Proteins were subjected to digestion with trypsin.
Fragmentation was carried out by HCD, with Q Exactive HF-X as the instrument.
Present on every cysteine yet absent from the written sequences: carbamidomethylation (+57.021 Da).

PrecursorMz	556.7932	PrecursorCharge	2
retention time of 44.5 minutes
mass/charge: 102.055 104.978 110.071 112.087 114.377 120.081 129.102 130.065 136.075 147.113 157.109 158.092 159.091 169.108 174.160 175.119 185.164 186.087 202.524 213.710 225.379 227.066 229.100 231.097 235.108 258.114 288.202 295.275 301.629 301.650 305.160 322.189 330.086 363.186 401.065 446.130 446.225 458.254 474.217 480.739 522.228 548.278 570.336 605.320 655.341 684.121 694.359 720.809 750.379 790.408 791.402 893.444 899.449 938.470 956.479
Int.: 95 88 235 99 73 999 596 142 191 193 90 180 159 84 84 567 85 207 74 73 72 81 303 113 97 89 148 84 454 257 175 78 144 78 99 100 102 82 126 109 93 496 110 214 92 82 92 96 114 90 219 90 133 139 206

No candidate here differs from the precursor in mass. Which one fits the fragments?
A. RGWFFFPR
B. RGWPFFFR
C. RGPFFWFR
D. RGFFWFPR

C: RGPFFWFR. Matched b and y ions stand at 5 for A, 6 for B, 9 for C and 6 for D.

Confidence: confident, 99%
Ion assignments:
m/z 112.087: imm(R-NH3)
m/z 120.081: imm(F)
m/z 157.109: y1-H2O
m/z 158.092: y1-NH3
m/z 159.091: imm(W)
m/z 175.119: y1
m/z 305.160: y2-NH3
m/z 322.189: y2
m/z 458.254: b4
m/z 548.278: parent-NH3^2
m/z 605.320: b5
m/z 655.341: y4
m/z 791.402: b6
m/z 899.449: y6
m/z 938.470: b7
m/z 956.479: y7